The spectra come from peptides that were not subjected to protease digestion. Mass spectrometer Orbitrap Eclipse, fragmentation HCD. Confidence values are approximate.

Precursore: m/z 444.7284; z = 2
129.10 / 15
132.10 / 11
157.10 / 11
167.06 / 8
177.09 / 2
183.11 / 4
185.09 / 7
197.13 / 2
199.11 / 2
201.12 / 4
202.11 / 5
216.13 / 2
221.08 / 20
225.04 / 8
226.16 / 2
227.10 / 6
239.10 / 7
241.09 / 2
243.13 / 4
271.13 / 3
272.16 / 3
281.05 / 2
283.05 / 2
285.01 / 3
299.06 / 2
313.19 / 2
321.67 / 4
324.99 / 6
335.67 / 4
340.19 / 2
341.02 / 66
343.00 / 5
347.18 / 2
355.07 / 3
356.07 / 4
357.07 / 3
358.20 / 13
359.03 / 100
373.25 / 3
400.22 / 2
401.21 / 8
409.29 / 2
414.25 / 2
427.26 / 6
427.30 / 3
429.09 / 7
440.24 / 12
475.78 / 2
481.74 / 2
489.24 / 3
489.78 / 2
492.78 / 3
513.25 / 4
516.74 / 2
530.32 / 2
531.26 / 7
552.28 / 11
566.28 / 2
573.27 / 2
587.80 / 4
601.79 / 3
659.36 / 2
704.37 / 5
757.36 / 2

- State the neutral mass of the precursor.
  (m/z − 1.00728) × 2 = 887.442 Da.

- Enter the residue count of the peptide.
  8 amino acid residues.

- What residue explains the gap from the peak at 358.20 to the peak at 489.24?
  Peak-to-peak difference 131.04; matches methionine (M), residue mass 131.04.

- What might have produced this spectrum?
  - SPSKMPEI 98%

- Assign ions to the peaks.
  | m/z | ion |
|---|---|
| 132.10 | y1 |
| 358.20 | y3 |
| 489.24 | y4 |
| 704.37 | y6 |
| 401.21 | y7++ |
| 185.09 | b2 |
| 400.22 | b4 |
| 531.26 | b5 |
| 757.36 | b7 |
| 243.13 | y2-H2O |
| 340.19 | y3-H2O |
| 513.25 | b5-H2O |
| 157.10 | a2 |

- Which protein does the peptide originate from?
  Homocysteine-responsive endoplasmic reticulum-resident ubiquitin-like domain member 1 protein (HERPUD1, Q15011), residues 90 to 97.

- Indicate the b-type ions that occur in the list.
  b2, b4, b5 and b7.